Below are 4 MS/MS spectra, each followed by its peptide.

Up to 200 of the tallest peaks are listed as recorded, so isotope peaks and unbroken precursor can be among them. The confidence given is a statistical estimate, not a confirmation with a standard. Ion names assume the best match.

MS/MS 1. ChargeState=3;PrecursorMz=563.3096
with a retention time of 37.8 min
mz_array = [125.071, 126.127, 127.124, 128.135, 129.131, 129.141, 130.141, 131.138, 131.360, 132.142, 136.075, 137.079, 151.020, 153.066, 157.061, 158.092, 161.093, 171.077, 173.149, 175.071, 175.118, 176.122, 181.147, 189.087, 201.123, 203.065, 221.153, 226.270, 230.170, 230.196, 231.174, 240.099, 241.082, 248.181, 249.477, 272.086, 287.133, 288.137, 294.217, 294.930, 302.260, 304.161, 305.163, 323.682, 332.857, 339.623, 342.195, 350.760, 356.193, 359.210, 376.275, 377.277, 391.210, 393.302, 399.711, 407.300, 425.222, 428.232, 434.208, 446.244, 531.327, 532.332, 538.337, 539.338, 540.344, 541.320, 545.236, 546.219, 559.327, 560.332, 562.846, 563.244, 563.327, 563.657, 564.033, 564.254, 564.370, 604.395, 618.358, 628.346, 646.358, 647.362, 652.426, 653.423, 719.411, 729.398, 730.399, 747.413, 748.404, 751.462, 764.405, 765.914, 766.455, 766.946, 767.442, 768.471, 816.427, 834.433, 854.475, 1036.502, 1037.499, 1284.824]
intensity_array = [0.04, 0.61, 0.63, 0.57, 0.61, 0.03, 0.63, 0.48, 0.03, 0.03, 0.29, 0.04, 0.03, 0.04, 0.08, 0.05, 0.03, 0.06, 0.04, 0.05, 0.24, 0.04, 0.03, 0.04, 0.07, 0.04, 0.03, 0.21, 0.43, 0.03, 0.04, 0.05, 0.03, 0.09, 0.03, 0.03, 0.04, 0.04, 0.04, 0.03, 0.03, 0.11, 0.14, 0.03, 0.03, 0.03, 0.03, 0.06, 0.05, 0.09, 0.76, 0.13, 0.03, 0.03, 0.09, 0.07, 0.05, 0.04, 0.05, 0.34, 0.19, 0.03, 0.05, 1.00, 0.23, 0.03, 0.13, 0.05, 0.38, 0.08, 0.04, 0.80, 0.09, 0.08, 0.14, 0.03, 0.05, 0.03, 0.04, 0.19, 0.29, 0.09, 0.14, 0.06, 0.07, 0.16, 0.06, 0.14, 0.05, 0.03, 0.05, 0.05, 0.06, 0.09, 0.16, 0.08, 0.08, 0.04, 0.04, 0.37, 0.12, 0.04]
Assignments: y1 = 376.28, y2 = 539.34, y3 = 652.43, y4 = 767.44, y5 = 854.48, b1 = 359.21, b2 = 446.24, b3 = 559.33, b4 = 646.36, b5 = 747.41, b6 = 834.43, b8 = 1036.50, b2-H2O = 428.23, b3-H2O = 541.32, b4-H2O = 628.35, b5-H2O = 729.40, b6-H2O = 816.43, a3 = 531.33, a5 = 719.41, internal SS-H2O = 157.06, internal ST-CO = 161.09, internal ST-H2O = 171.08, internal SS = 175.07, internal ST = 189.09, internal SL = 201.12, internal SD = 203.07, imm Y = 136.08, cleaved tag = 230.17, reporter ion = 126.13, reporter ion = 127.12, reporter ion = 128.14, reporter ion = 129.13, reporter ion = 129.14, reporter ion = 130.14, reporter ion = 131.14, reporter ion isotope = 132.14, imm Y isotope = 137.08, cleaved tag isotope = 231.17, y1 isotope = 377.28, a3 isotope = 532.33, y2 isotope = 540.34, b3 isotope = 560.33, b4 isotope = 647.36, b5-H2O isotope = 730.40, b8 isotope = 1037.50
Rank 1: [TMT6plex]-ESLSTSSDLYK[TMT6plex] (0.99)
Modifications: a TMT 6/10/11-plex tag on the N-terminus and a TMT 6/10/11-plex tag on K11
Theoretical neutral mass: 1686.9082 Da
Precursor mass error: -0.7 ppm
Share of listed intensity explained: 71%
Observed mass: 1686.907 Da

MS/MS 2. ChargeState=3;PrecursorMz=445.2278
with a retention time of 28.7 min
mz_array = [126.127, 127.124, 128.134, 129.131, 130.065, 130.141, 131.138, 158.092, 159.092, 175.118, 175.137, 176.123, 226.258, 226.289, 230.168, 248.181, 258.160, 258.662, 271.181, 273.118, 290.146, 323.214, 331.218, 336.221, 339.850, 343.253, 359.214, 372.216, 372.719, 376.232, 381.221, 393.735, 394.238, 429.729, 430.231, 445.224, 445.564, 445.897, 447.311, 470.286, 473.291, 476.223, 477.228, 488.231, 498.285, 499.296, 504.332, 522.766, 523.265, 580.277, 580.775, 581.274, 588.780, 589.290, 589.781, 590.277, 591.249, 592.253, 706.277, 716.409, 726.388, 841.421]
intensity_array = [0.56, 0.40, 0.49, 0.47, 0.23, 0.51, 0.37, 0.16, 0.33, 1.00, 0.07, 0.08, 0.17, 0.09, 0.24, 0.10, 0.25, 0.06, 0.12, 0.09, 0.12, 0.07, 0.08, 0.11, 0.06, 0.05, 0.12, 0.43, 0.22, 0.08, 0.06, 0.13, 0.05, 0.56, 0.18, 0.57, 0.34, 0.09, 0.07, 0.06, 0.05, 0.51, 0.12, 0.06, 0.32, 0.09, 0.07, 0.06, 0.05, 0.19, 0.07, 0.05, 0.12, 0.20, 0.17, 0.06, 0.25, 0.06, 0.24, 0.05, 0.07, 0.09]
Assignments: y1 = 175.12, y2 = 290.15, y3 = 476.22, y4 = 591.25, y5 = 706.28, y7++ = 488.23, b1 = 359.21, b2++ = 258.16, b4++ = 372.22, b5++ = 429.73, b6++ = 522.77, b7++ = 580.28, y1-NH3 = 158.09, y2-NH3 = 273.12, b2-NH3 = 498.29, b4-NH3 = 726.39, b5-NH3 = 841.42, a1 = 331.22, parent+++ = 445.22, imm W = 159.09, cleaved tag = 230.17, reporter ion = 126.13, reporter ion = 127.12, reporter ion = 128.13, reporter ion = 129.13, reporter ion = 130.14, reporter ion = 131.14, y1 isotope = 176.12, b2++ isotope = 258.66, b4++ isotope = 372.72, b5++ isotope = 430.23, y3 isotope = 477.23, b6++ isotope = 523.27, b7++ isotope = 580.78, b7++ 2nd isotope = 581.27, y4 isotope = 592.25
Rank 1: [TMT6plex]-ERLDDWDR (0.99)
Modifications: a TMT 6/10/11-plex tag on the N-terminus
Theoretical neutral mass: 1332.6625 Da
Precursor mass error: -0.7 ppm
Share of listed intensity explained: 77%
Observed mass: 1332.662 Da

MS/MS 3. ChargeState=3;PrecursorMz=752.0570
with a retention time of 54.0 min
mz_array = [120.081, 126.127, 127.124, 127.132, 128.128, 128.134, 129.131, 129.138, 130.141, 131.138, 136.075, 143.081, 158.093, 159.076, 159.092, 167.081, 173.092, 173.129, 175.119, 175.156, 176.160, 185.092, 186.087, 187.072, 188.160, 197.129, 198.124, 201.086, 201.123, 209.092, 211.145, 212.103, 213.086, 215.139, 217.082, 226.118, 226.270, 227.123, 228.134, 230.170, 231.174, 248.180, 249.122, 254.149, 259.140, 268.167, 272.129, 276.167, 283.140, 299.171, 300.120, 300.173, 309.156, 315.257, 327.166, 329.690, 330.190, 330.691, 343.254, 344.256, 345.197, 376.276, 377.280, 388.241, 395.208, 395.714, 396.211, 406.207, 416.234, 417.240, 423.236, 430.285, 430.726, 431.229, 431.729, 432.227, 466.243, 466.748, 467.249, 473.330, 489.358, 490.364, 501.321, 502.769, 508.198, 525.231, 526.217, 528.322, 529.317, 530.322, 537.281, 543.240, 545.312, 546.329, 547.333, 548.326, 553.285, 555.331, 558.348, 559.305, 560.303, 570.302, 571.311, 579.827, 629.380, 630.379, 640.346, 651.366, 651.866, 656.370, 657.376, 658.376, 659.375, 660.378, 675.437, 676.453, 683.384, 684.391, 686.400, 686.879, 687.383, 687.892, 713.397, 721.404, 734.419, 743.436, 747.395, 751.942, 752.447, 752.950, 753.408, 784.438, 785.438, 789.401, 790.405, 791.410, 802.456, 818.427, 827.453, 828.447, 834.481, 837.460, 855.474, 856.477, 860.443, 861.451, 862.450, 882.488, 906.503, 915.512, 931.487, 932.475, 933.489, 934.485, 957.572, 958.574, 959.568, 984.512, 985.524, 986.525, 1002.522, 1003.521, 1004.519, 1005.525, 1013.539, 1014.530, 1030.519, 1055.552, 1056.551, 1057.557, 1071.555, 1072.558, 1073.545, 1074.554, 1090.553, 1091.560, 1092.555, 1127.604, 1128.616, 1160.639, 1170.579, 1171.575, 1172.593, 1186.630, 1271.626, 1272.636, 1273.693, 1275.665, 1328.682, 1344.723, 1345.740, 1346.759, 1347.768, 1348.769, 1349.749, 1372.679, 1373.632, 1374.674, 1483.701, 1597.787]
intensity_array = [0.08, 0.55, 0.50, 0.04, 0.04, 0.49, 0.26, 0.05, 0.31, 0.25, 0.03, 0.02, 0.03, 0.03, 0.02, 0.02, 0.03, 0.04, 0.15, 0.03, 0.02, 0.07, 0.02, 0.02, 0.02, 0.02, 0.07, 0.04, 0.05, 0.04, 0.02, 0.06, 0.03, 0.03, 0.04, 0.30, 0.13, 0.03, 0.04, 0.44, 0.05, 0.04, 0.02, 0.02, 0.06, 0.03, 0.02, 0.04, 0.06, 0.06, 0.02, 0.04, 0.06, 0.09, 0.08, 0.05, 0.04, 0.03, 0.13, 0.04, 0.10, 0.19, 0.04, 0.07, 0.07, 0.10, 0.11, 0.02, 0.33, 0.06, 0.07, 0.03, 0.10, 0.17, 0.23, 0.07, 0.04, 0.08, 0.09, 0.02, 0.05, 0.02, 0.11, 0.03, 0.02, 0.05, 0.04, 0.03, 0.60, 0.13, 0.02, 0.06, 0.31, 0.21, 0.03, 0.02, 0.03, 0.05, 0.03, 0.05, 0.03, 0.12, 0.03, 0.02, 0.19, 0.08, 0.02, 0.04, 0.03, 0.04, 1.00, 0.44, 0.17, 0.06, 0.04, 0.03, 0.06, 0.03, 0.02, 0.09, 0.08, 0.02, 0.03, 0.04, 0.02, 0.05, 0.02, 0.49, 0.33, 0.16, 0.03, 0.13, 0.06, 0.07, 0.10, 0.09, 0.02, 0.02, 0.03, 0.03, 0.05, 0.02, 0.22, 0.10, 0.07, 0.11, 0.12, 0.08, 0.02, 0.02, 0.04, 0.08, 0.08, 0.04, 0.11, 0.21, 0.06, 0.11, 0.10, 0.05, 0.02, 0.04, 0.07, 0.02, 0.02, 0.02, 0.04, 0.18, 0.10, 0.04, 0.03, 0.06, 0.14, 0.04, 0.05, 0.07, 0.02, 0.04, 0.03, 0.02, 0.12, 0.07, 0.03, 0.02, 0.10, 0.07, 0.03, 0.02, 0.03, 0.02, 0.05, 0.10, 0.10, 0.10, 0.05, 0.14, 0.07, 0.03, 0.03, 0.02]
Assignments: y1 = 175.12, y2 = 276.17, y3 = 423.24, y4 = 570.30, y5 = 683.38, y6 = 784.44, y7 = 855.47, y8 = 984.51, y9 = 1055.55, y10 = 1170.58, y11 = 1271.63, y12 = 1372.68, y14 = 1597.79, b1 = 345.20, b2 = 416.23, b3 = 529.32, b4 = 657.38, b6 = 882.49, y1-NH3 = 158.09, y2-NH3 = 259.14, y3-NH3 = 406.21, y7-H2O = 837.46, y13-NH3 = 1483.70, b4-NH3 = 640.35, a2 = 388.24, a3 = 501.32, a4 = 629.38, internal PQT-H2O = 309.16, internal PQT = 327.17, internal PQTTD = 543.24, imm F = 120.08, cleaved tag = 230.17, reporter ion = 126.13, reporter ion = 127.12, reporter ion = 127.13, reporter ion = 128.13, reporter ion = 128.13, reporter ion = 129.13, reporter ion = 129.14, reporter ion = 130.14, reporter ion = 131.14, cleaved tag isotope = 231.17, b2 isotope = 417.24, b3 isotope = 530.32, a4 isotope = 630.38, b4 isotope = 658.38, b4 2nd isotope = 659.38, b4 3rd isotope = 660.38, y5 isotope = 684.39, y6 isotope = 785.44, y7 isotope = 856.48, y8 isotope = 985.52, y8 2nd isotope = 986.53, y9 isotope = 1056.55, y9 2nd isotope = 1057.56, y10 isotope = 1171.58, y11 isotope = 1272.64
Rank 1: [TMT6plex]-DALQPQTTDAEATIFFTR (0.99)
Modifications: a TMT 6/10/11-plex tag on the N-terminus
Theoretical neutral mass: 2253.1480 Da
Precursor mass error: +0.5 ppm
Share of listed intensity explained: 51%
Observed mass: 2253.149 Da

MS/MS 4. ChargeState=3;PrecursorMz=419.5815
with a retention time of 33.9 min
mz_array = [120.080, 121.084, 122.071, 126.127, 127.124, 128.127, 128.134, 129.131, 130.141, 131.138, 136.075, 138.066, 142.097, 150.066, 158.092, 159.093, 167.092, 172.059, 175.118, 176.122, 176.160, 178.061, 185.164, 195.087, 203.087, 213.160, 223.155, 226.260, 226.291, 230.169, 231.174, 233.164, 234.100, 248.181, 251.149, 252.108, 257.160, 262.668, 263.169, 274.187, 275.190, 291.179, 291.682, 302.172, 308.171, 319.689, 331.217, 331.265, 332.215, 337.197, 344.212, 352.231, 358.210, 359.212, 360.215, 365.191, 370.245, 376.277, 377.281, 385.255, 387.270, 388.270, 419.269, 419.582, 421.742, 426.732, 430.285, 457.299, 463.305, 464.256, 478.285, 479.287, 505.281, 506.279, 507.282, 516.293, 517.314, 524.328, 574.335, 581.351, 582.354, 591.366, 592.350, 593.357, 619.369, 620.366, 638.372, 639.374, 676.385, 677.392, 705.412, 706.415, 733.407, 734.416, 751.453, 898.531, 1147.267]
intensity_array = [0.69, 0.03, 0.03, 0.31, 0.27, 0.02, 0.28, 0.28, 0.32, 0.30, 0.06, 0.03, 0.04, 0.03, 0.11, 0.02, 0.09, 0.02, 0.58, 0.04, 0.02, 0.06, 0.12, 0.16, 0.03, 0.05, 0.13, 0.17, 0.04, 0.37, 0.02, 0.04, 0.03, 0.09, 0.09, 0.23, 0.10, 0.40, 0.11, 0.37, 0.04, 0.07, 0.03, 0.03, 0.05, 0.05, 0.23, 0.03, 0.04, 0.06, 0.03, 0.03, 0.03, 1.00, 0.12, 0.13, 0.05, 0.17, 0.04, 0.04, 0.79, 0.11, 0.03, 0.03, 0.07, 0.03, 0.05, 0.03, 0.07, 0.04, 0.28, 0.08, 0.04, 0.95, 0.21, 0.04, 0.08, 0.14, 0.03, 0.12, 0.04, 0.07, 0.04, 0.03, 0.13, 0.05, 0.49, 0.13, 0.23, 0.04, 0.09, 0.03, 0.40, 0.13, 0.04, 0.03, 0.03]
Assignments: y1 = 175.12, y2 = 274.19, y3 = 387.27, y4 = 524.33, y4++ = 262.67, y5 = 581.35, y5++ = 291.18, y6 = 638.37, y6++ = 319.69, y7 = 751.45, y8 = 898.53, b1 = 359.21, b2 = 506.28, b3 = 619.37, b4 = 676.39, b5 = 733.41, y1-NH3 = 158.09, y2-NH3 = 257.16, y3-NH3 = 370.25, b6-H2O++ = 426.73, a1 = 331.22, a2 = 478.29, a3 = 591.37, a5 = 705.41, parent+++ = 419.58, internal GH-CO = 167.09, internal IV-CO = 185.16, internal GH = 195.09, internal IV = 213.16, internal HI-CO = 223.16, internal HI = 251.15, internal GGH = 252.11, internal GHI = 308.17, internal LGGH = 365.19, imm F = 120.08, cleaved tag = 230.17, reporter ion = 126.13, reporter ion = 127.12, reporter ion = 128.13, reporter ion = 128.13, reporter ion = 129.13, reporter ion = 130.14, reporter ion = 131.14, imm F isotope = 121.08, y1 isotope = 176.12, cleaved tag isotope = 231.17, y4++ isotope = 263.17, y2 isotope = 275.19, y5++ isotope = 291.68, b1 isotope = 360.22, y3 isotope = 388.27, a2 isotope = 479.29, b2 isotope = 507.28, y5 isotope = 582.35, b3 isotope = 620.37, y6 isotope = 639.37, b4 isotope = 677.39, a5 isotope = 706.42, b5 isotope = 734.42
Rank 1: [TMT6plex]-EFLGGHIVR (0.99)
Modifications: a TMT 6/10/11-plex tag on the N-terminus
Theoretical neutral mass: 1255.7240 Da
Precursor mass error: -1.1 ppm
Share of listed intensity explained: 87%
Observed mass: 1255.723 Da

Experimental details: Organism of origin: Homo sapiens. Experimental condition: strain: SaOS-2; material: osteosarcoma cells; tmt mix: MST4 overexpression and empty vector control, three replicates each. The digest was prepared with trypsin. Fragmentation was carried out by HCD, with Orbitrap Fusion as the instrument.